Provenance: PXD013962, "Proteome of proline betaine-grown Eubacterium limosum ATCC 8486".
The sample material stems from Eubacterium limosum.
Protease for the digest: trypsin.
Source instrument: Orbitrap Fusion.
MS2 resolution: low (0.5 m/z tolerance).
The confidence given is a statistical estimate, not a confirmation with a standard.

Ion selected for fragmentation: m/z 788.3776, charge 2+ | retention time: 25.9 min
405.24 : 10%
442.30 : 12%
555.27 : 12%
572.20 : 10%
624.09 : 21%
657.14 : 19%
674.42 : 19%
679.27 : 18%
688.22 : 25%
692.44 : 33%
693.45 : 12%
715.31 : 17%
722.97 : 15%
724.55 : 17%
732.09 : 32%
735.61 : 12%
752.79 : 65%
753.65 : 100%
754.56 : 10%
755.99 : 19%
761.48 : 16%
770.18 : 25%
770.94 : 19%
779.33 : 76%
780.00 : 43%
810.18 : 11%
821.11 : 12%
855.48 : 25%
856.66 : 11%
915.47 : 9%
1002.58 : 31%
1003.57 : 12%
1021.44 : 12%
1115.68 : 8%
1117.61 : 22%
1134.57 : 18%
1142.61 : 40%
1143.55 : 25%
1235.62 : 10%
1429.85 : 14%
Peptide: ISEEDFYHLTGHK (99%)
Theoretical neutral mass: 1574.7365 Da | Precursor mass error: +2.6 ppm | Cleavages seen: 9 of 12 | Neutral mass: 1574.741 Da
Assignments: 779.33 = parent-H2O(2+), 692.44 = y6, 732.09 = y12(2+), 1002.58 = y8, 855.48 = y7, 1117.61 = y9, 624.09 = y10(2+), 674.42 = y6-H2O, 1134.57 = b9, 722.97 = y12-H2O(2+), 555.27 = y5, 1003.57 = y8 iso1, 442.30 = y4, 693.45 = y6 iso1, 1021.44 = b8, 856.66 = y7 iso1, 1235.62 = b10